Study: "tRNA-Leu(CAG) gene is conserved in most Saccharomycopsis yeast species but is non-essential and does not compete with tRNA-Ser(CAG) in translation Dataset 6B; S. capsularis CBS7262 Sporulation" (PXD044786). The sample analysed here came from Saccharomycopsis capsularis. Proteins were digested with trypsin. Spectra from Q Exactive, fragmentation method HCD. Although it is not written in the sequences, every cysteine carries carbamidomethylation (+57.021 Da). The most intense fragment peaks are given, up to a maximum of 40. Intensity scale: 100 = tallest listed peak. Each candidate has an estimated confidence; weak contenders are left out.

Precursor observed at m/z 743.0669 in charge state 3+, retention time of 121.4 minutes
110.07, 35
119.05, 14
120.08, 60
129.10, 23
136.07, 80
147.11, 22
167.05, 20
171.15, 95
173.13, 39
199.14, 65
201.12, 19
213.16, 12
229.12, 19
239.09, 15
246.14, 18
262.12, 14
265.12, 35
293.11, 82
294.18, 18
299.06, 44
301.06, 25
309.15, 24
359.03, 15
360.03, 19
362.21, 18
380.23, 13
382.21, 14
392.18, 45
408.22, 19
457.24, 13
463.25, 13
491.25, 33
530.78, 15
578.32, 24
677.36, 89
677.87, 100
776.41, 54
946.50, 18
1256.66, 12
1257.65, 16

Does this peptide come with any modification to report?
No.

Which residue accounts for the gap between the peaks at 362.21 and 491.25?
The residue matching the gap of 129.04 is glutamate (E), residue mass 129.04.

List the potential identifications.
{"VVYEVIGNPPNVAVPTHFFK": "99%"}

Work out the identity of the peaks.
110.07 imm H
120.08 imm F
129.10 y1-H2O
136.07 imm Y
147.11 y1
171.15 a2
199.14 b2
201.12 int EV-CO
213.16 int VI
229.12 int EV
265.12 int YE-CO
293.11 int YE
294.18 y2
309.15 int NPP
362.21 b3
382.21 int IGNP
392.18 int VYE
408.22 int PPNV
463.25 a4
491.25 b4
677.36 y12++
677.87 y12++ 13C
776.41 y6
946.50 y8
1256.66 y11

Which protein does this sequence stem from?
Endonuclease (DASC09_031080, A0AAV5QLX7, Saccharomycopsis crataegensis), residues 221 to 240.

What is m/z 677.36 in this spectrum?
m/z 677.36 is due to y12++, that is, the last 12 residues (PPNVAVPTHFFK), charge 2+.

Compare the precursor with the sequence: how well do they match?
The theoretical value, m/z 743.0685, yields a relative error of -2.2 ppm.

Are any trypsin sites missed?
No.